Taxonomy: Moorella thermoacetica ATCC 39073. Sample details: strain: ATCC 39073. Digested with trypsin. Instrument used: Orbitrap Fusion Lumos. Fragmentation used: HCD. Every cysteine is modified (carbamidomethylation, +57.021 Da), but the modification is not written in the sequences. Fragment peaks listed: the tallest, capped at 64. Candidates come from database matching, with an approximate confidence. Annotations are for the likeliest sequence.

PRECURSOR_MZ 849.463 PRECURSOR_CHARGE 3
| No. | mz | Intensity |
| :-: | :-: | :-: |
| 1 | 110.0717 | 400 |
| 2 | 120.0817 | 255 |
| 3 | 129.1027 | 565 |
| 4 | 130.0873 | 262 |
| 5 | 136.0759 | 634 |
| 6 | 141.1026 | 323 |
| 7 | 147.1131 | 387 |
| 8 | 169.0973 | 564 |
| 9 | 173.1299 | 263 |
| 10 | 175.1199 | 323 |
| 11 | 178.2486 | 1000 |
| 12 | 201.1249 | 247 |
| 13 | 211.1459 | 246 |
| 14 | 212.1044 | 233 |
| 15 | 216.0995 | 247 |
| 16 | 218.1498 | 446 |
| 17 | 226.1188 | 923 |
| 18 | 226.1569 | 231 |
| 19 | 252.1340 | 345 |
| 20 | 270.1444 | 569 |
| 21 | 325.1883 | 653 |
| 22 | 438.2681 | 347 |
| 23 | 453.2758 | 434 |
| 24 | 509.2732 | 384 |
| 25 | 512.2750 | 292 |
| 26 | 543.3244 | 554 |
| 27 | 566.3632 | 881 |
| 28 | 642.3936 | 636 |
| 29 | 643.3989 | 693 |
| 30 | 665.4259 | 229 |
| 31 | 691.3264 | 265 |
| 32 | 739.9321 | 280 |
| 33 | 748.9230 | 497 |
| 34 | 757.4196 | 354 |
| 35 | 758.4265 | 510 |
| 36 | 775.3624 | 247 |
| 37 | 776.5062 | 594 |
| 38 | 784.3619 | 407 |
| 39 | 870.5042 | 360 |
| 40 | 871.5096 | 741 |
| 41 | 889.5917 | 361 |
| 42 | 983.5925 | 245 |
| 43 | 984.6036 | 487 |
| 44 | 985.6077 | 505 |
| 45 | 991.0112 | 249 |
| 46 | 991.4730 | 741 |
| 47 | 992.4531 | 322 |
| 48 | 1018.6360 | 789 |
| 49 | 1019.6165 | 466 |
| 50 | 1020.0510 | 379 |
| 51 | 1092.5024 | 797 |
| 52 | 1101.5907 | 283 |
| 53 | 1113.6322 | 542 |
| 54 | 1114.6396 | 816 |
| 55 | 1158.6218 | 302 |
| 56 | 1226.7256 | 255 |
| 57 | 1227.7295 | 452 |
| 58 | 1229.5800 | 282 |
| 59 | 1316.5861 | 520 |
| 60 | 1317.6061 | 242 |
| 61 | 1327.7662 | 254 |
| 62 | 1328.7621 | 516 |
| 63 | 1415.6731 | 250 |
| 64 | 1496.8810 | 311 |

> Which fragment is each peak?
- 147.11: y1 +K
- 218.15: y2 +A
- 509.27: y4 +YQ
- 1092.50: y9
- 1229.58: y10 +H
- 1316.59: y11 +S
- 1415.67: y12 +V
- 991.01: y17++
- 226.16: b2 +KP
- 453.28: b4 +QV
- 566.36: b5 +L
- 776.51: b7 +PL
- 889.59: b8 +I
- 1018.64: b9 +E
- 129.10: y1-H2O
- 130.09: y1-NH3
- 201.12: y2-NH3
- 169.10: b3-NH3++
- 871.51: b16-H2O++
- 325.19: internal-PQV
- 665.43: internal-PLIEIV
- 110.07: H immonium
- 120.08: F immonium
- 136.08: Y immonium

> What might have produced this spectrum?
KPQVLPLIEIVSHTGFYDYQAK, probability 99%
Looks chimeric with: VTPATLEIIDVPGLTR, 2+, precursor 847.99. Ions: y1 175.12, y5 543.32, y6 642.39, y7 757.42, y8 870.50, y9 983.59